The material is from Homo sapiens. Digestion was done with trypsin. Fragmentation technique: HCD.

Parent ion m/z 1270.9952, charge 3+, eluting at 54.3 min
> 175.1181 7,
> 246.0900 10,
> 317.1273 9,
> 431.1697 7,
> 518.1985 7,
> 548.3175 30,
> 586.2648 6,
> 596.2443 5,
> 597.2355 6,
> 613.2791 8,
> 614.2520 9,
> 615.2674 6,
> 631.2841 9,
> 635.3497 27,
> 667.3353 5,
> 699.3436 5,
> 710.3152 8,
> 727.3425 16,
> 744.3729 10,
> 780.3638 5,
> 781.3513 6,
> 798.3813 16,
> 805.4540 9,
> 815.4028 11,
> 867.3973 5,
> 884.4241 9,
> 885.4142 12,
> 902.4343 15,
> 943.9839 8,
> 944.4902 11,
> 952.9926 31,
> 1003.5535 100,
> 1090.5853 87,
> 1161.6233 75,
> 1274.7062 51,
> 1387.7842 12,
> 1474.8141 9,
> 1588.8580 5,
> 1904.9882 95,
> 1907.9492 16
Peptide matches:
1. HLERKAWVANYERPRMNANSLLASPTGLSPYLR | 90%
Precursor error: -6.9 ppm | Explained intensity: 75% | Protein: Cryptochrome-2 (CRY2, Q49AN0) | Location: 243-275 | Order taken from the database: H1-R15, M16-A18, P25-T26, G27-L28, P30-L32
Peak labels:
m/z 175.1181: y1 +R
m/z 548.3175: y4 +PYL
m/z 635.3497: y5 +S
m/z 805.4540: y7 +GL
m/z 1003.5535: y9 +PT
m/z 1090.5853: y10 +S
m/z 1161.6233: y11 +A
m/z 1274.7062: y12 +L
m/z 1387.7842: y13 +L
m/z 1474.8141: y14 +S
m/z 1588.8580: y15 +N
m/z 1904.9882: y18 +MNA
m/z 952.9926: y18++
m/z 943.9839: y18-H2O++
m/z 944.4902: y18-NH3++
m/z 246.0900: internal MN
m/z 317.1273: internal MNA
m/z 431.1697: internal MNAN